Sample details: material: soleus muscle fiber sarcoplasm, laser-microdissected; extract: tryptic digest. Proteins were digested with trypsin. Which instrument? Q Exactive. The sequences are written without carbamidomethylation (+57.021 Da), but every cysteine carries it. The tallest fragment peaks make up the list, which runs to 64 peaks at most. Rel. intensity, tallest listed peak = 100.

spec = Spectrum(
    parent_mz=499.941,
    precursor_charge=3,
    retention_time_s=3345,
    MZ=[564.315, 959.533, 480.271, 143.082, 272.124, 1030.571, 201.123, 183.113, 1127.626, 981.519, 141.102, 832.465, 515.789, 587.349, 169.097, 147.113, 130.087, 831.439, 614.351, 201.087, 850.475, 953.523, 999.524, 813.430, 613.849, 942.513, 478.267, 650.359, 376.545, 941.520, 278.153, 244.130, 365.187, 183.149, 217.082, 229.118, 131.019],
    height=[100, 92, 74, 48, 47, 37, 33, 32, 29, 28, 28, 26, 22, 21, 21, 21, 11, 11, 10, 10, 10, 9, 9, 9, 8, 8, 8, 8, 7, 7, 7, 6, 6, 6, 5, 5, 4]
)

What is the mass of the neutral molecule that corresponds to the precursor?
The neutral mass is 1496.801 Da, from (m/z − 1.00728) × 3.

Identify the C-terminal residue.
The residue is lysine (K).

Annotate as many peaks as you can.
147.113: y1, 278.153: y2, 365.187: y3, 478.267: y4, 959.533: y8, 480.271: y8^2, 1030.571: y9, 515.789: y9^2, 1127.626: y10, 564.315: y10^2, 613.849: y11^2, 143.082: b2, 272.124: b3, 130.087: y1-17, 941.520: y8-18, 942.513: y8-17, 244.130: a3, 141.102: int(PA-28), 169.097: int(PA), 183.113: int(LS-18), 201.087: int(AE), 201.123: int(LS), 229.118: int(EV), 650.359: int(PAPIRD), 614.351: y11^2+i

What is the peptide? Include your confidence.
AAEVPAPIRDLSMK, 99%

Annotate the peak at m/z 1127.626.
m/z 1127.626 is due to y10, that is, the last 10 residues (PAPIRDLSMK), charge 1+.

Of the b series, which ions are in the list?
b2 and b3.

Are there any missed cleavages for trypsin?
Missed cleavages: 1; C-terminal to R9.

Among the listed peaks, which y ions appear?
y1, y2, y3, y4, y8, y9, y10 and y11.